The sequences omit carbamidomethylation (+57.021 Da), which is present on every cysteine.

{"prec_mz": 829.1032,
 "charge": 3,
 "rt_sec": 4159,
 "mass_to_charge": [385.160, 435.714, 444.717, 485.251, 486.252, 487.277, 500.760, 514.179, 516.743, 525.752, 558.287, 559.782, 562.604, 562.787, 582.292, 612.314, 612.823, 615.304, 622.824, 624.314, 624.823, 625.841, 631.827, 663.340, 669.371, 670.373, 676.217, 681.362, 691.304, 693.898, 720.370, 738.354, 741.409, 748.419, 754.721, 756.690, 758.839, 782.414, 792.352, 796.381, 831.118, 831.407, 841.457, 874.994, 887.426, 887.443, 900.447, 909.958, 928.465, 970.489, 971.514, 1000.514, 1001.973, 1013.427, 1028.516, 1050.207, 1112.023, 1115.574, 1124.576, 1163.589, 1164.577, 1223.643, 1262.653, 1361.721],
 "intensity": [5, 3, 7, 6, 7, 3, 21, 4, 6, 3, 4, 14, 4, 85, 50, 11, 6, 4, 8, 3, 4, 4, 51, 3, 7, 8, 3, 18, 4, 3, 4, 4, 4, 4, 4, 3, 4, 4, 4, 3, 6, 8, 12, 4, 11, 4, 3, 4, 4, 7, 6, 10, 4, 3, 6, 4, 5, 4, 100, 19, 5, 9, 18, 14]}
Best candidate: FRPQQTEIYVVPGETALAFYR, 90%
Chemical formula: C116H173N29O32 | Intensity explained: 68% | Cleavages seen: 9 of 20 | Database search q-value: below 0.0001 | Neutral mass: 2484.288 Da | Peptide ends: one end was not made by the enzyme
Peak identities: y(10)+ (1124.576); y(10)++ (562.787); b(10)++ (631.827); b(9)++ (582.292); b(8)++ (500.760); b(9)+ (1163.589); b(11)++ (681.362); b(10)+ (1262.653); b(11)+ (1361.721); y(7)+ (841.457); y(11)++ (612.314); b(8)+ (1000.514); y(11)+ (1223.643); b(10)-H2O++ (622.824); y(8)+ (970.489); y(5)+ (669.371); y(3)+ (485.251); b(7)+ (887.443); b(16)-NH3++ (900.447); b(7)-NH3++ (435.714)

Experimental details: The sample material stems from Homo sapiens. The sample: material: esophagogastric junction tissue. Digested with trypsin. Acquisition was done on autoflex.